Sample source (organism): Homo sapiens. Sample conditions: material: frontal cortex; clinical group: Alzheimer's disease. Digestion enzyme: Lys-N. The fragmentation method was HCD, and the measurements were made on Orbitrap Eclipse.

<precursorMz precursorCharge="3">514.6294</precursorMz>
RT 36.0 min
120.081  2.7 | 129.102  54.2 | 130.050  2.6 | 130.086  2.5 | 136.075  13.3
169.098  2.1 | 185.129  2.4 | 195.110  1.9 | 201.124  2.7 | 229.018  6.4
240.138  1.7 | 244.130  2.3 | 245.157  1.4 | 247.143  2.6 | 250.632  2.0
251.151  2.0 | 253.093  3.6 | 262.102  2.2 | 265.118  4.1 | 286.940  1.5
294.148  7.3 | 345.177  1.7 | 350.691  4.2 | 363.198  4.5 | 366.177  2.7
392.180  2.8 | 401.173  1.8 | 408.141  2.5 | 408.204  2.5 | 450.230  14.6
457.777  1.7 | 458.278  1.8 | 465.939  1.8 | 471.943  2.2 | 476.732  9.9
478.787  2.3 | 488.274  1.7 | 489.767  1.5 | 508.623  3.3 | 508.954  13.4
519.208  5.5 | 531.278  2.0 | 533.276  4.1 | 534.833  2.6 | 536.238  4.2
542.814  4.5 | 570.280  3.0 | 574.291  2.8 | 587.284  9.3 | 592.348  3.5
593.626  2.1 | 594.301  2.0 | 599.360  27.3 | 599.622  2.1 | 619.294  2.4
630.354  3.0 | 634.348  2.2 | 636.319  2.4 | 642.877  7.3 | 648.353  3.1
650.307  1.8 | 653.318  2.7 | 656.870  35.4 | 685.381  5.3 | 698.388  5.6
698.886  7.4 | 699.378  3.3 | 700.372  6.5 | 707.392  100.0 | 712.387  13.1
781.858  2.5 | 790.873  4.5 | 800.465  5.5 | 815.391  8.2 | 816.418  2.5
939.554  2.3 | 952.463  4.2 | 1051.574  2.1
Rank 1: KTDIQRGLVLRNE (99%)
PTMs: none; Matched intensity: 45%; Cleavages seen: 8 of 12; Organism: Homo sapiens; Neutral mass: 1540.866 Da
Identified fragments: 262.102 y2 +NE | 630.354 y5 +VLR | 800.465 y7 +GL | 478.787 y8++ +R | 542.814 y9++ +Q | 599.360 y10++ +I | 656.870 y11++ +D | 707.392 y12++ +T | 345.177 b3 +KTD | 130.050 y1-H2O | 401.173 y3-NH3 | 939.554 y8-NH3 | 648.353 y11-NH3++ | 698.388 y12-H2O++ | 698.886 y12-NH3++ | 363.198 b6-NH3++ | 508.623 parent-H2O+++ | 508.954 parent-NH3+++
Further peaks fit a co-eluting peptide: KYEDIKSKEEQELHDIHSTRS/5 at m/z 515.26, with 450.230 y4 | 536.238 b4 | 700.372 y6 | 952.463 y8